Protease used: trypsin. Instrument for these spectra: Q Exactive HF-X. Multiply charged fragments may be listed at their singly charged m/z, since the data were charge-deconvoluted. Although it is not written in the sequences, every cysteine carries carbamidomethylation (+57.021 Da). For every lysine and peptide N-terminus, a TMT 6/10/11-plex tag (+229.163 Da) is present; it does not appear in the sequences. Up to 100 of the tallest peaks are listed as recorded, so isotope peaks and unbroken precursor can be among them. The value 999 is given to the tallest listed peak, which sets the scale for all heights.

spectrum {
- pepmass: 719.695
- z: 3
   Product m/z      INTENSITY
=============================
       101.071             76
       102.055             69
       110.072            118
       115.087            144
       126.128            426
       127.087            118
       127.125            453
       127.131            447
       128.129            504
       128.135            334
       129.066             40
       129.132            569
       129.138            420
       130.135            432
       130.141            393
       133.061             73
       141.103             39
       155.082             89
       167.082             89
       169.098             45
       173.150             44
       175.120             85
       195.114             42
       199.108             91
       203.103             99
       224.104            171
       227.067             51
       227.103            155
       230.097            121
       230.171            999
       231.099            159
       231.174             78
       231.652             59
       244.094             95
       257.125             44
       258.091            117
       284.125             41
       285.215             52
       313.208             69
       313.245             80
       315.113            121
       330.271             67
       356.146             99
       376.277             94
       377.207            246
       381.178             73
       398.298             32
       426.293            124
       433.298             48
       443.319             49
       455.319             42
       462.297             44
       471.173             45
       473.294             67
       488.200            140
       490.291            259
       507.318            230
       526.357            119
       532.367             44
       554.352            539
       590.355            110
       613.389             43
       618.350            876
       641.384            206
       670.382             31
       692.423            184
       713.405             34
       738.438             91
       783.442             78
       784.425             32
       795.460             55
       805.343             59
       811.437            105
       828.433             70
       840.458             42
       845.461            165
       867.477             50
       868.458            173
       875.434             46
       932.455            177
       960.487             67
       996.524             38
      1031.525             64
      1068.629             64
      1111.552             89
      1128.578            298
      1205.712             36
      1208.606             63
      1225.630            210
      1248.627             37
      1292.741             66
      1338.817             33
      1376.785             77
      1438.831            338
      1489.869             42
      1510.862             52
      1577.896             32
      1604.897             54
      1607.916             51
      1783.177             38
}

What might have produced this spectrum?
{"M(ox)LQPCGPPADKPEEN": "99%"}

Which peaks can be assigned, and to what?
230.171 intact tag | 618.350 b3 | 129.132 tag reporter | 554.352 b3-CH4SO | 128.129 tag reporter | 127.125 tag reporter | 127.131 tag reporter | 130.135 tag reporter | 126.128 tag reporter | 129.138 tag reporter | 130.141 tag reporter | 128.135 tag reporter | 1128.578 y8 | 490.291 b2 | 377.207 b1 | 1225.630 y9 | 641.384 internal PADK | 932.455 b6 | 868.458 b6-CH4SO | 845.461 y5 | 488.200 y4 | 426.293 b2-CH4SO | 315.113 internal PCG | 590.355 a3 | 811.437 b5-CH4SO | 356.146 internal PEE | 244.094 y2-H2O | 738.438 internal PPADK | 1111.552 y8-NH3 | 231.174 intact tag 13C | 101.071 Imm-Q | 133.061 y1 | 381.178 internal PPAD | 828.433 y5-NH3 | 102.055 Imm-E | 960.487 y6 | 1031.525 y7 | 1208.606 y9-NH3 | 867.477 internal PADKPE | 875.434 b5 | 471.173 y4-NH3 | 462.297 a2 | 284.125 internal PAD | 1248.627 b10-CH4SO | 713.405 internal KPEE

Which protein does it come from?
Splicing factor 3B subunit 5 (SF3B5, Q9BWJ5), residues 72 to 86.